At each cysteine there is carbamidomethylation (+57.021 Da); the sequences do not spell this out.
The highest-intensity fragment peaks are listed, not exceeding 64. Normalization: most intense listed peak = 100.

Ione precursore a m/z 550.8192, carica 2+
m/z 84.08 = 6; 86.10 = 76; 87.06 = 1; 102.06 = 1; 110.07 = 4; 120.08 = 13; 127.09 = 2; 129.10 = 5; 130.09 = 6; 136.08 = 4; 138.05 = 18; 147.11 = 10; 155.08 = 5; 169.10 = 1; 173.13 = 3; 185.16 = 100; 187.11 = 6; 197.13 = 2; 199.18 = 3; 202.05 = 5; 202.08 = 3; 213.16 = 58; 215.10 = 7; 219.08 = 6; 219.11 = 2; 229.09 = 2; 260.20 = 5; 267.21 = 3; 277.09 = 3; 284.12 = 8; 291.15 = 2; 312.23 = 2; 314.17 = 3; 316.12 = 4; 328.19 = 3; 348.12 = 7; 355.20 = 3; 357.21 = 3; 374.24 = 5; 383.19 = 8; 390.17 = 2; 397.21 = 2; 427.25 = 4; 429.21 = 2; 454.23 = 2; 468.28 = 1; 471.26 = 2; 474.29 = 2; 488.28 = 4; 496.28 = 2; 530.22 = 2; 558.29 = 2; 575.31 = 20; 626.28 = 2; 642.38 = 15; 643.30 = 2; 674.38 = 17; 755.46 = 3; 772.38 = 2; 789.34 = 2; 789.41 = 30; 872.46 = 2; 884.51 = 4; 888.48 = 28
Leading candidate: VLVDVSNNLK
Posterior probability: 0.99
Calculated mass: 1099.6237 Da; Cleavages seen: 8 of 9; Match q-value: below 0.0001; Species: Dicentrarchus labrax; Precursor neutral mass: 1099.624 Da
Assignments: {"y1": 147.11, "y2": 260.20, "y3": 374.24, "y4": 488.28, "y5": 575.31, "y6": 674.38, "y7": 789.41, "y8": 888.48, "b2": 213.16, "b3": 312.23, "b4": 427.25, "y1-H2O": 129.10, "y1-NH3": 130.09, "y3-NH3": 357.21, "y4-NH3": 471.26, "y5-NH3": 558.29, "y7-NH3": 772.38, "a2": 185.16, "internal VS-H2O": 169.10, "internal VS": 187.11, "internal SN": 202.08, "internal VD": 215.10, "internal NN": 229.09, "internal VDV": 314.17, "internal SNN": 316.12, "internal LVD": 328.19, "internal SNNL": 429.21, "K-NH3 immonium": 84.08, "L/I immonium": 86.10, "N immonium": 87.06}
Probably mixed in: AM[+15.9949]ELPADVIK (2+, m/z 551.79): b2 219.08, b3 348.12, y4 474.29, y6 642.38, y7 755.46, y8 884.51

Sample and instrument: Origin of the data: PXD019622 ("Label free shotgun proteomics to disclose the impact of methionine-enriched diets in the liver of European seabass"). Source organism: Dicentrarchus labrax. Sample details: material: liver; time: 85 days of feeding. The protease used was trypsin. Spectrometer: Q Exactive.